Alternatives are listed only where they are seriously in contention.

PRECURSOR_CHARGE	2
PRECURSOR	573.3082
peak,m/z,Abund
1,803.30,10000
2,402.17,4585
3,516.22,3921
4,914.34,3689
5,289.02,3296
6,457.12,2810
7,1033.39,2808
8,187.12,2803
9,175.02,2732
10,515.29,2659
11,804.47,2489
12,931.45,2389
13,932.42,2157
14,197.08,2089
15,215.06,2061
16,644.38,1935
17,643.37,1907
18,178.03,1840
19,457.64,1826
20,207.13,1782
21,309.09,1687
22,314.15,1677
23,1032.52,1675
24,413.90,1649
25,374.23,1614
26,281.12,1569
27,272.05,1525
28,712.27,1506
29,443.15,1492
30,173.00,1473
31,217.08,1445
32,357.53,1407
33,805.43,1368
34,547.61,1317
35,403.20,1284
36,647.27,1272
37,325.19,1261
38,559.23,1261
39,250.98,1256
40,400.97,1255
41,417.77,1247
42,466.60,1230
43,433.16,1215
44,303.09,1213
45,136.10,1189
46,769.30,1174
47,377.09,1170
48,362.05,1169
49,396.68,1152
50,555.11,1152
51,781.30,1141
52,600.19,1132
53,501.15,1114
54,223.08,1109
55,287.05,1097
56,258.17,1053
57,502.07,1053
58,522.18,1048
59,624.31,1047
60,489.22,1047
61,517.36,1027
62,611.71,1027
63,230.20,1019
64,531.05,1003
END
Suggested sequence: ITQC[Carbamidomethyl]QILNR
Assignment confidence: 0.99
Lower-ranked matches: none found
Elemental formula: C47H84N16O15S; Theoretical neutral mass: 1144.6023 Da; Precursor mass error: -0.4 ppm; Protein: Xaa-Pro aminopeptidase (Tery_3411, Q10Z13); Protein positions: 132-140
Matched peaks:
mz,ion
175.02,y1
187.12,a2
197.08,b2-H2O
215.06,b2
258.17,y4++
272.05,y2-NH3
289.02,y2
325.19,b3-H2O
402.17,y3
403.20,y3 iso1
515.29,y4
643.37,y5
803.30,y6
804.47,y6 iso1
914.34,y7-NH3
931.45,y7
1032.52,y8

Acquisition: The sample was prepared from Trichodesmium erythraeum IMS101. The sample: strain: IMS101. For digestion, trypsin was used. Instrument for these spectra: Orbitrap Fusion. Fragment m/z values are accurate only to about 0.5.